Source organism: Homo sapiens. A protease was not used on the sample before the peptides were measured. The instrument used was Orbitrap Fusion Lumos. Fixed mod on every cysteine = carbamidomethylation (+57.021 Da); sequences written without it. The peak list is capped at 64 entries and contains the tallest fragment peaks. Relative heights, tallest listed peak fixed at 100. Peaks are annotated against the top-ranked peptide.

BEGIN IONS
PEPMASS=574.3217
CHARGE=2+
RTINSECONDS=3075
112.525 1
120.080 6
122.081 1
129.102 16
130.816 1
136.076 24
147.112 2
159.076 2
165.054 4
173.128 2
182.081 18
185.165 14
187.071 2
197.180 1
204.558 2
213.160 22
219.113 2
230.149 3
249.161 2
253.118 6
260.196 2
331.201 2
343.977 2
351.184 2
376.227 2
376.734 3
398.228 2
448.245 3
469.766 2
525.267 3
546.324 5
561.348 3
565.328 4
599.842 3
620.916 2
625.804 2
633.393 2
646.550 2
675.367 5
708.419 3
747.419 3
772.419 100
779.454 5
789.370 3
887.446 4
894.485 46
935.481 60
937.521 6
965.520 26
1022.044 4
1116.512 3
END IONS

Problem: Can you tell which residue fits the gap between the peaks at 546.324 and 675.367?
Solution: Difference 129.043, in line with glutamate (E) (residue mass 129.043).

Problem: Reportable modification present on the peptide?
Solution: No, nothing to report.

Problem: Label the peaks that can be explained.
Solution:
  147.112 y1
  546.324 y5
  675.367 y6
  935.481 y8
  213.160 b2
  376.227 b3
  772.419 b7
  129.102 y1-H2O
  230.149 y2-H2O
  185.165 a2
  159.076 internal EG-CO
  187.071 internal EG
  525.267 internal PEGIQ
  136.076 immonium Y

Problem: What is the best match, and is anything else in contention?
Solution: VLYPEGIQTK - 99%

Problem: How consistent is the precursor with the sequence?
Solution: Against the calculated m/z of 574.3215, the error is +0.3 ppm.

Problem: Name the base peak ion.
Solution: That's b7 at m/z 772.419, in other words the first 7 residues (VLYPEGI), charge 1+.

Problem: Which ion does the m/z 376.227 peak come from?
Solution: m/z 376.227 is due to b3, that is, the first 3 residues (VLY), charge 1+.